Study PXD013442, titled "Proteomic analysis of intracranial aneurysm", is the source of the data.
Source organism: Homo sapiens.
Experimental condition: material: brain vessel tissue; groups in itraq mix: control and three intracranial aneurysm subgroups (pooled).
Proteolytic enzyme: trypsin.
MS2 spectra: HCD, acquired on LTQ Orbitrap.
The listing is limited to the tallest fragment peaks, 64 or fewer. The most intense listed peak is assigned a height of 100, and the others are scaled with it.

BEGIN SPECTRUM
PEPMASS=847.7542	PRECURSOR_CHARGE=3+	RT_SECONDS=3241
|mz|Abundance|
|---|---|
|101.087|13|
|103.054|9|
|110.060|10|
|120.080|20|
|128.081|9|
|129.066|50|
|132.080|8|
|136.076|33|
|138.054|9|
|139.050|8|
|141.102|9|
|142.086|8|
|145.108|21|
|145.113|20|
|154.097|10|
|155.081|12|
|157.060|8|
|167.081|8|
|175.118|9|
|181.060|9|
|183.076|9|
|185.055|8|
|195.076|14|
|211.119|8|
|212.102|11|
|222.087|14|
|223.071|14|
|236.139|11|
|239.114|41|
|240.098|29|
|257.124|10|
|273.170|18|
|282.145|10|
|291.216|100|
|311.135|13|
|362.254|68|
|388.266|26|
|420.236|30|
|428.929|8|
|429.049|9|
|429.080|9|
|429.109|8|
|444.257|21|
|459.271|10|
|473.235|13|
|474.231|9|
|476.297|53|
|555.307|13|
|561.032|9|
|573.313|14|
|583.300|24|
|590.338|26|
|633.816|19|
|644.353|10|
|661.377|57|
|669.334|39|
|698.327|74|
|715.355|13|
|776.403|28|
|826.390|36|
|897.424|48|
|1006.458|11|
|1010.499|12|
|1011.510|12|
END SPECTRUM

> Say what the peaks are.
imm. F 120.08; imm. Y 136.08; cleaved tag 145.11; internal QQ 257.12; b_1 273.17; y_1 291.22; y_2 362.25; b_2 420.24; y_3-NH3 459.27; y_3 476.30; a_3 555.31; y_4-NH3 573.31; b_3 583.30; y_4 590.34; y_5-NH3 644.35; y_5 661.38; b_4 698.33; y_6 776.40; b_5 826.39; b_6 897.42; y_8 1006.46; b_7 1010.50; b_7 M+1 1011.51

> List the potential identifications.
[iTRAQ4plex]-QFYDQALQQAVVDDDANNAK[iTRAQ4plex]
Posterior probability: 99%